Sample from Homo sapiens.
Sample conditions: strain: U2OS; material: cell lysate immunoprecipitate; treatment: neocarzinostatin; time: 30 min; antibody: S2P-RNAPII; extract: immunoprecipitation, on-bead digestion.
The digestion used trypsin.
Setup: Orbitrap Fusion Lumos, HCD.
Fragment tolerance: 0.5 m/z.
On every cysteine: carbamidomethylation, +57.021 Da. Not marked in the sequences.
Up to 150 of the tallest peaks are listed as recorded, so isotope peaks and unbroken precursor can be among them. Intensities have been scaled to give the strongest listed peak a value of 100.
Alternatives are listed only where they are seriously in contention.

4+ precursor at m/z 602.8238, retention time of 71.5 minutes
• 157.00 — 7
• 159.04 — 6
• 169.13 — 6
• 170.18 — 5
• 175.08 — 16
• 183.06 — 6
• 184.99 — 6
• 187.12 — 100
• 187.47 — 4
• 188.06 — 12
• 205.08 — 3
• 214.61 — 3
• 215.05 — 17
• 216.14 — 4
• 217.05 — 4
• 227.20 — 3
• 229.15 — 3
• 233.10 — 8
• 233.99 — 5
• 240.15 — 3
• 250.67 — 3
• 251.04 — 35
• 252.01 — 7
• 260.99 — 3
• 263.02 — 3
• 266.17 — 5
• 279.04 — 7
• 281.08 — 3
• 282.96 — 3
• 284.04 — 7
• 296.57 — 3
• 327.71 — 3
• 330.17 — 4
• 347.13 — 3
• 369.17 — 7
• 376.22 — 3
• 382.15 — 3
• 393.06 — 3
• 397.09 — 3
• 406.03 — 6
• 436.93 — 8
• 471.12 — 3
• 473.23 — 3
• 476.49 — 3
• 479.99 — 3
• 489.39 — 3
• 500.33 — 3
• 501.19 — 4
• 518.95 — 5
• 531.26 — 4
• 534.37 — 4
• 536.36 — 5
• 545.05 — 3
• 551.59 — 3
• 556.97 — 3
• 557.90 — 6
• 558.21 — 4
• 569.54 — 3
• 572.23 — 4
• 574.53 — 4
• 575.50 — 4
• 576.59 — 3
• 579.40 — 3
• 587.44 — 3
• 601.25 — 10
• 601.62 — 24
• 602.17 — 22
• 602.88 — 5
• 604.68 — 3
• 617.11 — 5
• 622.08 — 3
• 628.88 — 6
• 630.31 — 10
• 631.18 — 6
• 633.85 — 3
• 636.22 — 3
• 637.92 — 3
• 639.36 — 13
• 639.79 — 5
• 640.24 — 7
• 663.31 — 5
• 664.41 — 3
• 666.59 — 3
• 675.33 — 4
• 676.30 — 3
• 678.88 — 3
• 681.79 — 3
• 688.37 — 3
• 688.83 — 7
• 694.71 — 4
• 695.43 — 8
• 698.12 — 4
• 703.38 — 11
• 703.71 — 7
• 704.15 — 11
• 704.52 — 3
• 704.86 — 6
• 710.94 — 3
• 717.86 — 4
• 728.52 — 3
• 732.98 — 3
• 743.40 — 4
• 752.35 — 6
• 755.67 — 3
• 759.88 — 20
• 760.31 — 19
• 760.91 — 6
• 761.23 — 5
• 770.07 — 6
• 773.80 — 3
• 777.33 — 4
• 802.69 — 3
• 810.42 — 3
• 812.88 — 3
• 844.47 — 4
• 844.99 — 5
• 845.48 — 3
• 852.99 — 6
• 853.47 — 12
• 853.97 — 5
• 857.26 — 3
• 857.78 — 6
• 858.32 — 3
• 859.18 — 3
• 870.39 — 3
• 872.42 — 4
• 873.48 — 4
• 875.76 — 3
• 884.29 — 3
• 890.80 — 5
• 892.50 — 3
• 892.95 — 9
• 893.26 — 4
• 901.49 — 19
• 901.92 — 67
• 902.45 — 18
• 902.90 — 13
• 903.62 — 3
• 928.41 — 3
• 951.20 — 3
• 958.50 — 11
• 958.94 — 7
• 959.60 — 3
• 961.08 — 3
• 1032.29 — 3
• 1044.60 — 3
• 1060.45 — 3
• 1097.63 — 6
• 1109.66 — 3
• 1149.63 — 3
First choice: TIDYNPSVIKYLENRIWQR (0.99)
Precursor error: +0.5 ppm | Backbone bonds with an ion: 7 of 18 | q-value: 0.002 | Protein's organism: Homo sapiens | Observed mass: 2407.266 Da | Order taken from the database: T1-I2, D3-Y4, S7-I9, K10-E13, N14-Q18
Marked peaks: 159.04 -> immonium W; 175.08 -> y1; 187.12 -> a2; 215.05 -> b2; 436.93 -> y6++; 630.31 -> y9-H2O++; 703.38 -> y10++; 759.88 -> y11++ or b13-H2O++; 853.47 -> y13++; 892.95 -> y14-NH3++ or y14-H2O++; 901.92 -> y14++; 958.50 -> y15++